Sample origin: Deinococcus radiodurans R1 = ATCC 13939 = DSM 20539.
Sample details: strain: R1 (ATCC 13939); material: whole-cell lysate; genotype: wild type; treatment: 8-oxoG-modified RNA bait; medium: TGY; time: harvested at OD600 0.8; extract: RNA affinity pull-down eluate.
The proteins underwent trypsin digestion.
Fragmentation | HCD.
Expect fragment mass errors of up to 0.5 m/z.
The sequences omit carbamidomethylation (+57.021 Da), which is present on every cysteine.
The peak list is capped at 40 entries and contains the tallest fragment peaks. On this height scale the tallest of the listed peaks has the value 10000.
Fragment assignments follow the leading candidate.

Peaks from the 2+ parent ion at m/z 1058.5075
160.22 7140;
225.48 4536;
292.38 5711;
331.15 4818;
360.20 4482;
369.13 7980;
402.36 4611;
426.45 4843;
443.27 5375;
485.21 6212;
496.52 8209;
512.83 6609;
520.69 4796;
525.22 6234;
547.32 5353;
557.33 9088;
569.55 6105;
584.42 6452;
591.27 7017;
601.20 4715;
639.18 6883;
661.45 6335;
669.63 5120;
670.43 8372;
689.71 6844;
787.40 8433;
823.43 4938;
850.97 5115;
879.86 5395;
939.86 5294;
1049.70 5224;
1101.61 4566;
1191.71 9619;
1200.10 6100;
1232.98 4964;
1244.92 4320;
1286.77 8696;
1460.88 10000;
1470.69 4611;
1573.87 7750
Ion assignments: 1573.87: y14 | 787.40: y14++ | 1460.88: y13 or b15 | 1049.70: prec-H2O++
Likeliest peptide: LSAGDVIIDGGNSNFHDTQR [low]
Measured neutral mass: 2115.000 Da